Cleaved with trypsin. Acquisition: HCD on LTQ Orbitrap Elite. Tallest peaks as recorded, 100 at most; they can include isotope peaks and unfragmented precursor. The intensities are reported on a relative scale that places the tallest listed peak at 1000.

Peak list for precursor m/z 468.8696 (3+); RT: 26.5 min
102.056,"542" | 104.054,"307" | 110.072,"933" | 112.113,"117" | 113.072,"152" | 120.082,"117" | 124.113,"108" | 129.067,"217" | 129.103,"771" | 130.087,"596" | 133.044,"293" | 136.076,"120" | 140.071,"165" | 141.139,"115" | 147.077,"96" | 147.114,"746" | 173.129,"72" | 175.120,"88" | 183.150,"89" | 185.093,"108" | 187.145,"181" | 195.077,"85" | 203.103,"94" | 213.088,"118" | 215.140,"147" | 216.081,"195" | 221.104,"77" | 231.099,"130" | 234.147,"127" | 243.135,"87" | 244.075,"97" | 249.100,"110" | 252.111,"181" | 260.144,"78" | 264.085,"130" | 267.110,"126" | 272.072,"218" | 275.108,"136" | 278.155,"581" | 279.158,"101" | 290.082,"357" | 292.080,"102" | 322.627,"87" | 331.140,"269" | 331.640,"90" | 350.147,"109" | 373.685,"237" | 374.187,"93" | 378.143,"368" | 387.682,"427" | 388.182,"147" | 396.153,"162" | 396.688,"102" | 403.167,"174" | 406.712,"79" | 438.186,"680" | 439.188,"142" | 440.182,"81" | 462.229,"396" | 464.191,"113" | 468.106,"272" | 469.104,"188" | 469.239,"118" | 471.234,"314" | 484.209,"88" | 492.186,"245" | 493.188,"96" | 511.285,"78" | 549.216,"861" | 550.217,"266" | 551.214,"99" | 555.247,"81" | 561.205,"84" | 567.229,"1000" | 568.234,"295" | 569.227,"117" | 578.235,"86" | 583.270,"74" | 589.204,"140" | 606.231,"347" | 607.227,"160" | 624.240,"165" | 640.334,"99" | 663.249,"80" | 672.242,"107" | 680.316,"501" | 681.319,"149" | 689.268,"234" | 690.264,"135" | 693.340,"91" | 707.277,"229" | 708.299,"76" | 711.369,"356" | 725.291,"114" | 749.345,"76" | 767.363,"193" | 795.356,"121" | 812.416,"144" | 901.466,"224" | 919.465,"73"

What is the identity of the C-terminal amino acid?
K, that is, lysine.

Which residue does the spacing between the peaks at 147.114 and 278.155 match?
The gap amounts to 131.041; the matching residue is methionine (M) at residue mass 131.040.

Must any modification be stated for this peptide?
Modified: yes (carbamidomethylation on C10).

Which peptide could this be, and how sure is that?
EEHNGGTLEC[Carbamidomethyl]MK (98%)

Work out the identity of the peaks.
- a1, 102.056
- Imm-M, 104.054
- Imm-H, 110.072
- y1-H2O, 129.103
- y1-NH3, 130.087
- Imm-C(cam), 133.044
- y1, 147.114
- int. TL-CO, 187.145
- int. TL, 215.140
- a2, 231.099
- int. LE, 243.135
- int. EH-H2O, 249.100
- int. HN, 252.111
- y2-H2O, 260.144
- int. C[Carbamidomethyl]M-CO, 264.085
- int. EH, 267.110
- int. EC[Carbamidomethyl]-H2O, 272.072
- b5-H2O²⁺, 275.108
- y2, 278.155
- y2 13C, 279.158
- int. EC[Carbamidomethyl], 290.082
- int. C[Carbamidomethyl]M, 292.080
- b3-H2O, 378.143
- b3, 396.153
- int. LEC[Carbamidomethyl], 403.167
- y3, 438.186
- y3 13C, 439.188
- b9²⁺, 484.209
- b4-H2O, 492.186
- b4-H2O 13C, 493.188
- y4-H2O, 549.216
- y4-H2O 13C, 550.217
- y4, 567.229
- y4 13C, 568.234
- b6-H2O, 606.231
- b6, 624.240
- y5, 680.316
- y5 13C, 681.319
- b7-H2O, 707.277
- b7, 725.291

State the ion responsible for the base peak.
The ion y4 accounts for m/z 567.229: the last 4 residues (ECMK), charge 1+.

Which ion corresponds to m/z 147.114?
m/z 147.114 is identified as y1, representing the last residue (K), charge 1+.